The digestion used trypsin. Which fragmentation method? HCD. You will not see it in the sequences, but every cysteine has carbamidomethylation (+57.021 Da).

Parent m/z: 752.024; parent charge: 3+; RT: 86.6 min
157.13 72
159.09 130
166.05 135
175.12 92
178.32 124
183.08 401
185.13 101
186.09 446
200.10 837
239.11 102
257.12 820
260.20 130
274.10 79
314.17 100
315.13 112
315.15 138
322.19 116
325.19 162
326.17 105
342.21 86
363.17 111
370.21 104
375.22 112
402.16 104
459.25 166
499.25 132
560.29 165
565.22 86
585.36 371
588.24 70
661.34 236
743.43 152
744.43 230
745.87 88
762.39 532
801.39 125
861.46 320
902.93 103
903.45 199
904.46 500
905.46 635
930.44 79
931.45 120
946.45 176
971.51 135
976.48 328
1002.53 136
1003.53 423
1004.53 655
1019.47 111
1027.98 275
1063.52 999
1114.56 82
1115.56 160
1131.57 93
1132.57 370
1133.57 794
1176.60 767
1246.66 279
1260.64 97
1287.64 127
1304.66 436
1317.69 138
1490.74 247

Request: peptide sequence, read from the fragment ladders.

Precursor (3+) at m/z 752.024: neutral mass 2253.050 Da.

y ladder from the C-terminus, baseline water + proton = 19.018:
y1 175.12: +156.10 = R
y2 322.19: +147.07 = F
y3 459.25: +137.06 = H
y4 560.29: +101.04 = T
y5 661.34: +101.05 = T
y6 762.39: +101.05 = T
y7 861.46: +99.07 = V
y8 976.48: +115.02 = D
y9 1063.52: +87.04 = S
y10 1176.60: +113.08 = L/I
y11 1304.66: +128.06 = Q
y12 1490.74: +186.08 = W
Remainder from the last y ion to MH+: 763.32 = an unread stretch

b ladder, read from the N-terminal end, beginning with a proton (1.007):
b2 200.10: +199.09 = a gap that could be A + Q
b3 363.17: +163.07 = Y

From b 363.17, y 1490.74 and the neutral mass: 401.15 = an unread stretch

Together the steps give <gap 199.09>Y<gap 401.15>WQLSDVTTTHFR, with each open stretch written as its mass. Read L as L or I.

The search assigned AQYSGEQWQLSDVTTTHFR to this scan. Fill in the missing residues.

The gap of 199.09 is AQ, calculated 199.096.
The gap of 401.15 is SGEQ, calculated 401.155.
Calculated mass 2253.045 Da; observed 2253.050 Da.

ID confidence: secure
Fragment ions:
159.09,immonium W
175.12,y_1
183.08,b_2-NH3
200.10,b_2
239.11,int. TH
274.10,int. SGE
315.13,int. GEQ
315.15,int. QW
322.19,y_2
363.17,b_3
402.16,int. SGEQ
459.25,y_3
560.29,y_4
661.34,y_5
745.87,y_12++
762.39,y_6
801.39,y_13-NH3++
861.46,y_7
902.93,y_15++
946.45,y_16++
976.48,y_8
1019.47,y_17-NH3++
1027.98,y_17++
1063.52,y_9
1176.60,y_10
1287.64,y_11-NH3
1304.66,y_11
1490.74,y_12
Likely interfering peptide: ANALEVCGTPIDLK, charge 2, m/z 750.89; its peaks: b_2 186.09, b_3 257.12, y_2 260.20, b_4 370.21, y_3 375.22, b_5 499.25, y_5 585.36, y_7 743.43, y_8 903.45, y_9 1002.53, y_10 1131.57